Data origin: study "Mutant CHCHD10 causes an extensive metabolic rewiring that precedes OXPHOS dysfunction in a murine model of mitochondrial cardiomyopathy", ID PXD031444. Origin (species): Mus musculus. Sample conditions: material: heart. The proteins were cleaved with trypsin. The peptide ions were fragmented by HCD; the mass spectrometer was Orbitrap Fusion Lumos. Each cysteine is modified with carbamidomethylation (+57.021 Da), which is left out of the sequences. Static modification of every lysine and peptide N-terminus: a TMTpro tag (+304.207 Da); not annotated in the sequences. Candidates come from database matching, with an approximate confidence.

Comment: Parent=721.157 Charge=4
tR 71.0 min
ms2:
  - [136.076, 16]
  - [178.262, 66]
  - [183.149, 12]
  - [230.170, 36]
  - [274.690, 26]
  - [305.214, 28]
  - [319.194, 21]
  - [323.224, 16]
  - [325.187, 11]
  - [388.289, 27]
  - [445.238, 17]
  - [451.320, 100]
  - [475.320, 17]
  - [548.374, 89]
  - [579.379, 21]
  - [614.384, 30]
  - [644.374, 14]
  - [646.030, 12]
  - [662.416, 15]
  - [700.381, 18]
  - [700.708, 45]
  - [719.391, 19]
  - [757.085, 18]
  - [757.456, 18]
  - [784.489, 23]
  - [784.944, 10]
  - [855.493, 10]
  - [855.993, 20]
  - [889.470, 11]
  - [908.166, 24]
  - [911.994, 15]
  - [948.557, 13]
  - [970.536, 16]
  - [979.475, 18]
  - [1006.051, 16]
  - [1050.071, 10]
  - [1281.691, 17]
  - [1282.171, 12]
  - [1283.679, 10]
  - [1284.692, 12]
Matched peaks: {"y1 +K": 451.32, "y2 +Y": 614.38, "y4 +GL": 784.49, "b5": 889.47, "b5++": 445.24, "immonium Y": 136.08, "whole tag": 305.21}
ID: SRPEDEELKELYGLYK
Estimated confidence: fairly confident
Alternatives: none
Share of listed intensity explained: 24%; Bonds covered: 4 of 15; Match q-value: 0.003; Protein: Acyl-CoA-binding domain-containing protein 7 (Acbd7, Q9D258); Protein positions: 19-34; Taxon: Mus musculus; Measured neutral mass: 2880.599 Da; Residues the ladder does not order: S1-D5, E6-Y12, G13-L14